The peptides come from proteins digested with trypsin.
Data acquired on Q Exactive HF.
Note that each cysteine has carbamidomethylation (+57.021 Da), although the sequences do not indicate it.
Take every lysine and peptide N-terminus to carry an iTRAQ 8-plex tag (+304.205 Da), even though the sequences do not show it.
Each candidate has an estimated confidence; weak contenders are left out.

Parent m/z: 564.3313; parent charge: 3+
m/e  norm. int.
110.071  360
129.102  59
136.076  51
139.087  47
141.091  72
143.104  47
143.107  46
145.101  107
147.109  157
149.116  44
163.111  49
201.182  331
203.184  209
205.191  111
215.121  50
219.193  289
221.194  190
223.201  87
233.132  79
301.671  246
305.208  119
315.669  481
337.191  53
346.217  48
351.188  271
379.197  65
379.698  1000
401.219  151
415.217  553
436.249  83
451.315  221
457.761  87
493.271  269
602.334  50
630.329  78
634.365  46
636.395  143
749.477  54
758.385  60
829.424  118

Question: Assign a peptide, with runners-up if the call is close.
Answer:
* MGHAGAIIAGGK, probability 99%

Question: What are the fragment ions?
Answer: y1 (451.315), y4 (636.395), y5 (749.477), b1 (436.249), b2 (493.271), b3 (630.329), b3 2+ (315.669), b4 2+ (351.188), b5 (758.385), b5 2+ (379.698), b6 (829.424), b6 2+ (415.217), a3 (602.334), imm(H) (110.071), tag ion (305.208)

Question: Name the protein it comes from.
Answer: Succinate--CoA ligase [ADP/GDP-forming] subunit alpha, mitochondrial (SUCLG1, A0A452FEZ4), residues 346 to 357.

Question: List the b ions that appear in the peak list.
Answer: b1, b2, b3, b4, b5 and b6.